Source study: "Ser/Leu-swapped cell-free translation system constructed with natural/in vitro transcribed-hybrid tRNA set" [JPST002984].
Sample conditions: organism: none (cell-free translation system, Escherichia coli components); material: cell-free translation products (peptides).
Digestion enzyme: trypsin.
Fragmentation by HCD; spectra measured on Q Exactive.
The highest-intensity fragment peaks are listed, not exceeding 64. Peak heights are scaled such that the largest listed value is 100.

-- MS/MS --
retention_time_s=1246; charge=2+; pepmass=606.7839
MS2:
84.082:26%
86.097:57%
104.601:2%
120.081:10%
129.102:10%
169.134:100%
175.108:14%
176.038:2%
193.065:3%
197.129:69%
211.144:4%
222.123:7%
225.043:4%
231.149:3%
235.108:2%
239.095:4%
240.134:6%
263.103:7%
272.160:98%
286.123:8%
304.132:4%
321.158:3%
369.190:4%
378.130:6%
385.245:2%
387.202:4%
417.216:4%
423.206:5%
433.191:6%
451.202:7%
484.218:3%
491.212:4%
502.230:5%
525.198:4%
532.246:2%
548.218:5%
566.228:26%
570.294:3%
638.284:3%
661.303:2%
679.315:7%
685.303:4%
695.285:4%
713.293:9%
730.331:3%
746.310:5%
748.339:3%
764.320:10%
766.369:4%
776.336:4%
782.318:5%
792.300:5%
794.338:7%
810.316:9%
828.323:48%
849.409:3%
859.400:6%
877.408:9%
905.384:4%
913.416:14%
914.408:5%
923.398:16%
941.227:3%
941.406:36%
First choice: [Formyl]-M[Oxidation]KFDFDLPVG, very likely, 90%
Modified residues: formylation on the N-terminus and oxidation on M1; Matched intensity: 84%; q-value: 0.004; Neutral mass: 1211.553 Da; Order taken from the database: V9-G10
Fragment annotation:
| m/z | ion |
|---|---|
| 175.11 | y2 |
| 272.16 | y3 |
| 385.25 | y4 |
| 176.04 | b1 |
| 304.13 | b2 |
| 451.20 | b3 |
| 566.23 | b4 |
| 713.29 | b5 |
| 828.32 | b6 |
| 941.41 | b7 |
| 240.13 | b2-64 |
| 286.12 | b2-18 |
| 387.20 | b3-64 |
| 433.19 | b3-18 |
| 502.23 | b4-64 |
| 548.22 | b4-18 |
| 695.29 | b5-18 |
| 764.32 | b6-64 |
| 810.32 | b6-18 |
| 877.41 | b7-64 |
| 923.40 | b7-18 |
| 423.21 | a3 |
| 685.30 | a5 |
| 913.42 | a7 |
| 169.13 | internal-PV-28 |
| 197.13 | internal-PV |
| 211.14 | internal-LP |
| 235.11 | internal-FD-28 |
| 263.10 | internal-FD |
| 378.13 | internal-DFD |
| 491.21 | internal-DFDL |
| 525.20 | internal-FDFD |
| 84.08 | immonium K-17 |
| 86.10 | immonium L/I |
| 120.08 | immonium F |